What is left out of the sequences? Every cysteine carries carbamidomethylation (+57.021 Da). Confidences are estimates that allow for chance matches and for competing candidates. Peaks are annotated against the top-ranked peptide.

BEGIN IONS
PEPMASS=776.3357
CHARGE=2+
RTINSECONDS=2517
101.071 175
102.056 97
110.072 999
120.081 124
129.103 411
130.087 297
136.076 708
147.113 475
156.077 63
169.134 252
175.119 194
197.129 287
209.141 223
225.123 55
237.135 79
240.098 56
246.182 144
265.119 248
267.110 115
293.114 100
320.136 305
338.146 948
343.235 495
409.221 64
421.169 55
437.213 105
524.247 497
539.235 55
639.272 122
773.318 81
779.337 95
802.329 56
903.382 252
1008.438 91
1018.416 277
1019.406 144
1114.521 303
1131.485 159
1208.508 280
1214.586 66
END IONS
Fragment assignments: 175.119 y1; 524.247 y4; 639.272 y5; 802.329 y6; 903.382 y7; 1018.416 y8; 1131.485 y9; 293.114 b2; 421.169 b3; 265.119 a2; 101.071 Imm-Q; 102.056 Imm-E; 136.076 Imm-Y
Best candidate: YEQLDTYDYGER
Confidence: 99%
Close rivals: none in contention
Mods: none; Share of listed intensity explained: 31%; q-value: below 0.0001; Observed mass: 1550.657 Da; Order not shown by the fragments: Y1-E2, Y9-E11

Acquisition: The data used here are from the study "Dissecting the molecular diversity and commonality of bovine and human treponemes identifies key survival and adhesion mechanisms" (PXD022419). Sample conditions: material: cell pellet. Digestion: trypsin. MS instrument: Q Exactive.